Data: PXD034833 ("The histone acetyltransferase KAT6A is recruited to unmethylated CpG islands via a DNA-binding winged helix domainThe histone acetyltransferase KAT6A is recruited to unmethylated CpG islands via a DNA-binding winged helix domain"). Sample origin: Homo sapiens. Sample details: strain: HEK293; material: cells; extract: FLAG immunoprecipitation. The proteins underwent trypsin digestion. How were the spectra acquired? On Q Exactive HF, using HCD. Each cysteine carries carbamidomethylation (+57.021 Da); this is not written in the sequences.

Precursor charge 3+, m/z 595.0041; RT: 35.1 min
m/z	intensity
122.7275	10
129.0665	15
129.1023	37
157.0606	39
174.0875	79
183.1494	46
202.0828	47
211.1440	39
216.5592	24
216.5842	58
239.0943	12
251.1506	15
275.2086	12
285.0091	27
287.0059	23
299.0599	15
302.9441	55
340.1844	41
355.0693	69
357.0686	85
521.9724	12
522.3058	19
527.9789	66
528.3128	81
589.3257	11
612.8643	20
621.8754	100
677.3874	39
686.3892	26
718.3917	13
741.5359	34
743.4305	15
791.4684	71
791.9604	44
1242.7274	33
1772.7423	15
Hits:
1. NSPLEPDTSTPLKKKK | fairly high
Mods: none
Molecular formula: C78H135N21O26
Calculated mass: 1781.9887 Da
Share of listed intensity explained: 47%
Bonds covered: 4 of 15
Protein's organism: Homo sapiens
Neutral mass: 1781.990 Da
Fragment annotation: y1-H2O = 129.10, a2 = 174.09, b2 = 202.08, y2 = 275.21, internal PLE = 340.18, y14^3+ = 527.98, y14^3+ isotope = 528.31, precursor-NH3^3+ = 589.33, y11-H2O^2+ = 612.86, y11^2+ = 621.88, y12-H2O^2+ = 677.39, y6 = 741.54, y14^2+ = 791.47